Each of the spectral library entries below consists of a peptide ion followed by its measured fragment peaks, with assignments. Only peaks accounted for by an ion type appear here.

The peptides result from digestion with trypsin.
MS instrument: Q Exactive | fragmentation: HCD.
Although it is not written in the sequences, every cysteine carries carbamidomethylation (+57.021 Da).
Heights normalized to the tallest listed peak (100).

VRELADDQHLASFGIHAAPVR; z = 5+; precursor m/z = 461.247
* 169.1334 <15> "internal-PV-CO"
* 171.1126 <13> "internal-GI"
* 175.1189 <60> "y1"
* 185.1287 <24> "internal-LA"
* 186.1243 <9> "y3²⁺"
* 197.1275 <16> "internal-PV"
* 209.1037 <9> "internal-HA"
* 215.1388 <12> "internal-EL-CO"
* 235.1072 <44> "internal-SF"
* 239.1499 <30> "b2-NH3"
* 243.1339 <9> "internal-EL"
* 251.1494 <14> "internal-HL"
* 256.1757 <20> "b2"
* 276.1664 <14> "b5-H2O²⁺"
* 292.1291 <12> "internal-SFG"
* 325.6898 <76> "y6²⁺"
* 357.2238 <25> "a3"
* 371.2395 <43> "y3"
* 385.2190 <84> "b3"
* 410.7427 <16> "y8²⁺"
* 459.2580 <28> "y13³⁺"
* 470.3108 <25> "a4"
* 484.2755 <20> "y9²⁺"
* 498.3034 <100> "b4"
* 513.3138 <100> "y5"
* 527.7927 <29> "y10²⁺"
* 540.2861 <24> "y15³⁺"
* 563.3120 <52> "y11²⁺"
* 569.3397 <19> "b5"
* 578.6281 <69> "y16³⁺"
* 589.2989 <14> "b10²⁺"
* 619.8547 <44> "y12²⁺"
* 650.3743 <47> "y6"
* 668.3315 <9> "b12²⁺"
* 688.3835 <28> "y13²⁺"
* 820.4792 <10> "y8"
* 1125.6196 <10> "y11"
How sure: confident

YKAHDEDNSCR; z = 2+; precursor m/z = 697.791
* 110.0713 <7> "H immonium"
* 136.0759 <13> "Y immonium"
* 175.1185 <17> "y1"
* 181.1090 <3> "internal-AH-CO"
* 200.1391 <6> "internal-KA"
* 209.1030 <17> "internal-AH"
* 275.1382 <3> "b2-NH3"
* 292.1651 <36> "b2"
* 324.1284 <6> "internal-AHD"
* 345.1910 <9> "b3-H2O"
* 363.2031 <24> "b3"
* 364.1524 <3> "b6-NH3²⁺"
* 422.1784 <3> "y3"
* 472.2650 <14> "a4"
* 500.2603 <25> "b4"
* 516.6936 <68> "y8²⁺"
* 536.2253 <31> "y4"
* 543.2067 <2> "y9-H2O²⁺"
* 543.6979 <7> "y9-NH3²⁺"
* 552.2089 <100> "y9²⁺"
* 615.2894 <17> "b5"
* 616.2585 <44> "y10²⁺"
* 651.2480 <15> "y5"
* 689.2741 <24> "p-NH3²⁺"
* 780.2912 <34> "y6"
* 859.3585 <8> "b7"
* 895.3195 <67> "y7"
* 1032.3790 <59> "y8"
* 1103.4158 <84> "y9"
How sure: confident

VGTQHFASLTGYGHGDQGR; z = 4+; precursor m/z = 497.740
* 158.0922 <28> "y1-NH3"
* 175.1188 <100> "y1"
* 258.1440 <23> "b3"
* 335.1562 <52> "y6²⁺"
* 360.1982 <49> "y3"
* 363.6676 <34> "y7²⁺"
* 445.1990 <22> "y8²⁺"
* 473.7092 <34> "y9²⁺"
* 523.2625 <34> "b5"
* 524.2322 <79> "y10²⁺"
* 532.2477 <90> "y5"
* 534.9179 <24> "y15³⁺"
* 535.2518 <37> "y15³⁺ 13C"
* 572.2684 <24> "y11-NH3²⁺"
* 624.2896 <84> "y12²⁺"
* 630.2916 <79> "y18³⁺"
* 659.8079 <44> "y13²⁺"
* 669.3071 <27> "y6"
* 726.3287 <55> "y7"
* 733.3462 <54> "y14²⁺"
* 801.8788 <38> "y15²⁺"
* 946.4208 <26> "y9"
* 1047.4592 <25> "y10"
How sure: confident

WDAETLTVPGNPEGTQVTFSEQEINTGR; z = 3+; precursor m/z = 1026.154
* 227.1026 <2> "internal-PE"
* 232.1400 <7> "y2"
* 269.1242 <8> "internal-PGN"
* 284.1249 <3> "internal-PEG"
* 298.1766 <3> "internal-TVP"
* 302.1101 <3> "b2"
* 333.1874 <8> "y3"
* 373.1505 <4> "b3"
* 447.2299 <20> "y4"
* 474.1949 <2> "a4"
* 495.2192 <8> "internal-PGNPE"
* 502.1878 <6> "b4"
* 552.2363 <2> "internal-PGNPEG"
* 560.3151 <12> "y5"
* 585.2241 <4> "b5-H2O"
* 603.2385 <2> "b5"
* 612.2976 <5> "internal-PEGTQV"
* 689.3571 <10> "y6"
* 716.3213 <5> "b6"
* 799.3595 <11> "b7-H2O"
* 817.4105 <13> "y7"
* 898.4285 <23> "y16²⁺"
* 916.4399 <12> "b8"
* 937.9451 <4> "y17-H2O²⁺"
* 938.4454 <7> "y17-NH3²⁺"
* 946.4557 <12> "y8"
* 946.9522 <22> "y17²⁺"
* 947.4533 <29> "y17²⁺ 13C"
* 1016.4715 <2> "y9-NH3"
* 1033.4891 <33> "y9"
* 1072.0063 <12> "y20-H2O²⁺"
* 1072.5023 <19> "y20-NH3²⁺"
* 1081.0106 <100> "y20²⁺"
* 1130.5409 <6> "y21²⁺"
* 1166.5444 <3> "b11-H2O"
* 1180.5559 <20> "y10"
* 1263.5999 <2> "b12-H2O"
* 1264.5925 <3> "b12-NH3"
* 1281.6052 <44> "b12"
* 1380.6741 <17> "y12"
* 1508.7346 <8> "y13"
* 1609.7783 <3> "y14"
* 1666.8075 <7> "y15"
* 1892.8922 <5> "y17"
How sure: confident

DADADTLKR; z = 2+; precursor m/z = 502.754
* 84.0814 <14> "K-NH3 immonium"
* 86.0970 <92> "L/I immonium"
* 88.0400 <11> "a1"
* 159.0763 <100> "a2"
* 175.1189 <34> "y1"
* 187.0711 <76> "b2"
* 197.1288 <5> "internal-TL-H2O"
* 215.1387 <26> "internal-TL"
* 242.1858 <21> "internal-LK"
* 284.0898 <3> "b3-H2O"
* 302.0978 <49> "b3"
* 303.2141 <10> "y2"
* 316.6898 <3> "y5²⁺"
* 352.2083 <34> "y6²⁺"
* 373.1365 <4> "b4"
* 400.7166 <3> "y7-H2O²⁺"
* 401.2108 <3> "y7-NH3²⁺"
* 409.7220 <55> "y7²⁺"
* 416.3002 <9> "y3"
* 445.2392 <42> "y8²⁺"
* 493.7485 <18> "p-H2O²⁺"
* 517.3463 <32> "y4"
* 703.4084 <50> "y6"
* 818.4348 <56> "y7"
How sure: confident

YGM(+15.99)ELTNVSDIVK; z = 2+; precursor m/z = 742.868
* 129.1020 <10> "y1-H2O"
* 130.0861 <11> "y1-NH3"
* 136.0755 <40> "Y immonium"
* 147.1126 <26> "y1"
* 193.0966 <4> "a2"
* 205.0640 <11> "internal-GM(+15.99)"
* 216.0979 <2> "internal-TN"
* 221.0919 <14> "b2"
* 246.1809 <21> "y2"
* 249.0894 <3> "internal-M(+15.99)E-CO"
* 259.0743 <5> "internal-M(+15.99)E-H2O"
* 277.0850 <19> "internal-M(+15.99)E"
* 304.1292 <7> "b3-CH4SO"
* 315.1657 <2> "internal-TNV"
* 334.1058 <18> "internal-GM(+15.99)E"
* 359.2644 <11> "y3"
* 368.1269 <31> "b3"
* 390.1683 <11> "internal-M(+15.99)EL"
* 415.2198 <4> "internal-VSDI"
* 433.1698 <7> "b4-CH4SO"
* 447.1868 <8> "internal-GM(+15.99)EL"
* 469.1743 <5> "a4"
* 474.2931 <11> "y4"
* 479.1594 <4> "b4-H2O"
* 497.1688 <23> "b4"
* 546.2549 <11> "b5-CH4SO"
* 561.3234 <38> "y5"
* 582.2581 <15> "a5"
* 592.2403 <3> "b5-H2O"
* 600.8293 <7> "y11-CH4SO²⁺"
* 610.2499 <11> "b5"
* 623.8192 <3> "y11-H2O²⁺"
* 624.3148 <5> "y11-NH3²⁺"
* 632.8268 <9> "y11²⁺"
* 647.2979 <4> "b6-CH4SO"
* 652.3265 <2> "y12-H2O²⁺"
* 660.3924 <17> "y6"
* 693.2899 <4> "b6-H2O"
* 710.8672 <21> "p-CH4SO²⁺"
* 733.8642 <6> "p-H2O²⁺"
* 734.3535 <6> "p-NH3²⁺"
* 761.3484 <2> "b7-CH4SO"
* 774.4338 <38> "y7"
* 858.4518 <2> "y8-NH3"
* 875.4811 <100> "y8"
* 924.4059 <4> "b8"
* 970.5544 <3> "y9-H2O"
* 988.5649 <43> "y9"
* 1099.6019 <7> "y10-H2O"
* 1117.6074 <40> "y10"
* 1126.4647 <6> "b10"
* 1175.5549 <3> "b11-CH4SO"
* 1257.6603 <5> "y12-CH4SO"
* 1321.6587 <9> "y12"
How sure: confident